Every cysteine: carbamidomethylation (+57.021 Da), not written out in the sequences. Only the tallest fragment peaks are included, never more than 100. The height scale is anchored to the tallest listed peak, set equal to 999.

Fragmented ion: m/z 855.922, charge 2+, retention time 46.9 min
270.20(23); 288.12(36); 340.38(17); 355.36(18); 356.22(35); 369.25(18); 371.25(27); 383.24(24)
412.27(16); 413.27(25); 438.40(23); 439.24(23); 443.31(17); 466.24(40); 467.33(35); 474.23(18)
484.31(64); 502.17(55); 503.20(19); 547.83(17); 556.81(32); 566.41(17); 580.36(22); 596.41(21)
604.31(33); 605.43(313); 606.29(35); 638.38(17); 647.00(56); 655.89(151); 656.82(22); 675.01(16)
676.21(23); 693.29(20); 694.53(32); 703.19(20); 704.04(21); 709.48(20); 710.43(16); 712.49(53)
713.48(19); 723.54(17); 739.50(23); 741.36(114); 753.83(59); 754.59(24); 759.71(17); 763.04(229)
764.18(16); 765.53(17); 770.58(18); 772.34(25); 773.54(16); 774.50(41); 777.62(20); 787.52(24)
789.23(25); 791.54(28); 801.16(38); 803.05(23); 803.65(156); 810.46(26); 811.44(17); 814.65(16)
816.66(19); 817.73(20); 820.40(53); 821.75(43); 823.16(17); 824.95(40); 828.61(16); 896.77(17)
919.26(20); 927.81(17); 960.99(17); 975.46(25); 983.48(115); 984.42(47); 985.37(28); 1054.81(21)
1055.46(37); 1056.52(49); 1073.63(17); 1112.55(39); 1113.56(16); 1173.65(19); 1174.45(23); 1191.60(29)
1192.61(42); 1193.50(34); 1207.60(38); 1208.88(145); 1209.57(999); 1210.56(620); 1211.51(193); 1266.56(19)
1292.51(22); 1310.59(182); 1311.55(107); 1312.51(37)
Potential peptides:
  ADTLTPEECQQFK(+8.01)K(+8.01): 0.99
Modified residues: a heavy SILAC label on K13 and a heavy SILAC label on K14
Chemical formula: C60[13C]12H115N15[15N]4O26S
Matched intensity: 57%
Backbone bonds with an ion: 8 of 13
Precursor neutral mass: 1709.829 Da
Order taken from the database: A1-D2, E8-C9, F12-K14
Fragment assignments: 270.20 is b3-18, 288.12 is b3, 383.24 is b4-18, 438.40 is y3, 484.31 is b5-18, 502.17 is b5, 503.20 is b5 isotope, 605.43 is y9^2, 655.89 is y10^2, 694.53 is y5, 763.04 is y12^2, 983.48 is y7, 984.42 is y7 isotope, 1112.55 is y8, 1113.56 is y8 isotope, 1191.60 is y9-18, 1192.61 is y9-17, 1193.50 is y9-17 isotope, 1209.57 is y9, 1210.56 is y9 isotope, 1292.51 is y10-18, 1310.59 is y10, 1311.55 is y10 isotope

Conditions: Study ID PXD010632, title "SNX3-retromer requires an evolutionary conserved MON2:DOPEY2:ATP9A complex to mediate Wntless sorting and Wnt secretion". Sample origin: Homo sapiens. Conditions of this sample: strain: RPE-1; material: cell lysate; extract: GFP nanotrap immunoprecipitation; silac channels: GFP (light), GFP-SNX3 (medium), GFP-SNX12 (heavy). Digestion of the proteins employed trypsin. Peptides were fragmented with CID and the spectra were recorded on LTQ Orbitrap Velos. Fragments were measured at unit resolution, so match them within 0.5 m/z.